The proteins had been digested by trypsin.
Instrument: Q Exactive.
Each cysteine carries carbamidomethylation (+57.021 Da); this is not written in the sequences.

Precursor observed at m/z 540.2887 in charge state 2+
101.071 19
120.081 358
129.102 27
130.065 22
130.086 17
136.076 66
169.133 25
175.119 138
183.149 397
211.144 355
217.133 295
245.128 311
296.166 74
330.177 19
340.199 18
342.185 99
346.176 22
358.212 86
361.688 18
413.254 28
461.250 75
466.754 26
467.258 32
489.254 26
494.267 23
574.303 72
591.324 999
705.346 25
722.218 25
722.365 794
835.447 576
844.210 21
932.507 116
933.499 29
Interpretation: FPIMPFTAR (high)
Mods: none; Share of listed intensity explained: 92%; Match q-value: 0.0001; Order not fixed by the main ion series: F6-A8
Fragment annotation:
120.081,Imm-F
175.119,y1
183.149,int. PI-CO
211.144,int. PI
217.133,a2
245.128,b2
296.166,y5 2+
330.177,y3-NH3
340.199,b3-H2O
342.185,int. PIM
346.176,int. PFT
358.212,b3
361.688,y6 2+
466.754,y8 2+
489.254,b4
494.267,y4
574.303,y5-NH3
591.324,y5
722.365,y6
835.447,y7
932.507,y8